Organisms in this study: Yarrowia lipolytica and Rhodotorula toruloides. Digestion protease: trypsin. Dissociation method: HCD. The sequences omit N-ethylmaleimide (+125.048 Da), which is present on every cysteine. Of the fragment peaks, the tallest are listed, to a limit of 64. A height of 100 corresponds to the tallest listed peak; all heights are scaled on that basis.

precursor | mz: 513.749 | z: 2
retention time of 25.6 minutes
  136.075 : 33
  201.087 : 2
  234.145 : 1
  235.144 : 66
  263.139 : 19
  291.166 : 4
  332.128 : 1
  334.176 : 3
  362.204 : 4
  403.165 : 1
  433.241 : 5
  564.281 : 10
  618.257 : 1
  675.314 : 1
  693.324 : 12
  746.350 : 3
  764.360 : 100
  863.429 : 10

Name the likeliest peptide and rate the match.
YVAEMAAGSK, confident, 99%

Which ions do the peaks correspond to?
136.075 -> Y immonium | 201.087 -> int(AE) | 234.145 -> y2 | 235.144 -> a2 | 263.139 -> b2 | 291.166 -> y3 | 332.128 -> int(AEM) | 334.176 -> b3 | 362.204 -> y4 | 403.165 -> int(AEMA) | 433.241 -> y5 | 564.281 -> y6 | 675.314 -> y7-H2O | 693.324 -> y7 | 746.350 -> y8-H2O | 764.360 -> y8 | 863.429 -> y9

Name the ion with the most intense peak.
m/z 764.360 is due to y8, that is, the last 8 residues (AEMAAGSK), charge 1+.

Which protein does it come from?
Fatty acid synthase subunit alpha (FAS1, A0A2Z6EZ44, Rhodotorula toruloides), residues 1596 to 1605; number of other genes with the same peptide: 2.

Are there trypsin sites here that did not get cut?
Zero missed sites.

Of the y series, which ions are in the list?
y2, y3, y4, y5, y6, y7, y8 and y9.